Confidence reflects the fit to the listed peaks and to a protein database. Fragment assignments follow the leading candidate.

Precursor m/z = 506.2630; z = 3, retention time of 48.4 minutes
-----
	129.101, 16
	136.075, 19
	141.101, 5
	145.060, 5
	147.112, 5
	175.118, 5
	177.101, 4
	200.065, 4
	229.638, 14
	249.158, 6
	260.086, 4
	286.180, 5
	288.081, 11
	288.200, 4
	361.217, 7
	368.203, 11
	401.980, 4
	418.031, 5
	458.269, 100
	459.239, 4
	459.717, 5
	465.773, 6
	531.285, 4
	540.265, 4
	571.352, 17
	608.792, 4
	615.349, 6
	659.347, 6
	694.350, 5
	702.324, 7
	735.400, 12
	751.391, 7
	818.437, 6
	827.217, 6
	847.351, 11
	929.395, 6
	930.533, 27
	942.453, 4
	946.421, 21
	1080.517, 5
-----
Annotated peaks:
136.075	Y immonium
145.060	a1
175.118	y1
229.638	y4 2+
260.086	a2
286.180	y5 2+
288.081	b2
361.217	y3
458.269	y4
465.773	y8 2+
571.352	y5
615.349	y11 2+
847.351	b7
929.395	b8-NH3
930.533	y8
946.421	b8
ID: [+57.0215]-DDNGKPYVLPSVR [0.35] or DD[+57.0215]NGKPYVLPSVR [0.20] or D[+57.0215]DNGKPYVLPSVR [0.15]

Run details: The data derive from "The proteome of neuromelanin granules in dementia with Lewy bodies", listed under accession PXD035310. Sampled organism(s): Homo sapiens. Cleavage enzyme: trypsin. For these measurements the instrument was Orbitrap Fusion Lumos and fragmentation was done by HCD.